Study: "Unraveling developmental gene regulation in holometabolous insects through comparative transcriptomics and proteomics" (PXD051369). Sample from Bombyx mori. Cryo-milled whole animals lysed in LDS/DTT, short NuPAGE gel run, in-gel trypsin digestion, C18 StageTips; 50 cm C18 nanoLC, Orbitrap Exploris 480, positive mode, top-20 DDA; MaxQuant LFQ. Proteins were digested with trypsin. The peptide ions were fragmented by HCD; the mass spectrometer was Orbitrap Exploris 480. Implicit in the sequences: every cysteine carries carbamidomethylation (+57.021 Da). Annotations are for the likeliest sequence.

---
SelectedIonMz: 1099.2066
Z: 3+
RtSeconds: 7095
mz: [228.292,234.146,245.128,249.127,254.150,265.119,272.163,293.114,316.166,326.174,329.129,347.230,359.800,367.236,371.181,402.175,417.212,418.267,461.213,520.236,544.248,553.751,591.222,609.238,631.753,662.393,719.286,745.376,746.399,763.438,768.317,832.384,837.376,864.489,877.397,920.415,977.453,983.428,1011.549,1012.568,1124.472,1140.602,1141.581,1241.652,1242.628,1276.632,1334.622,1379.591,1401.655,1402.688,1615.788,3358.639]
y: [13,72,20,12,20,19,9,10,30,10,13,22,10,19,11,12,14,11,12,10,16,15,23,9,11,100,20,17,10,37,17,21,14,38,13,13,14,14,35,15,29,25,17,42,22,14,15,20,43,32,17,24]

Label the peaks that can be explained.
234.146	y2+
347.230	y3+
418.267	y4+
662.393	y6+
763.438	y7+
864.489	y8+
1011.549	y9+
1140.602	y10+
1241.652	y11+
1401.655	y12+
1615.788	y14+
293.114	b2+
768.317	b6+
1124.472	b9+
746.399	y7-NH3+
1379.591	b12-H2O+
265.119	a2+
245.128	internal PF
254.150	internal GLT-H2O
272.163	internal GLT
316.166	internal PFA
329.129	internal PAC
417.212	internal TPFA
591.222	internal PACFD
719.286	internal PACFDQ

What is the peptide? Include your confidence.
EYPACFDQLSSVLGLTLCTEFTTPFAISK (99%)

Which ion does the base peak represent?
The identity of the m/z 662.393 peak is y6+: the last 6 residues (PFAISK), charge 1+.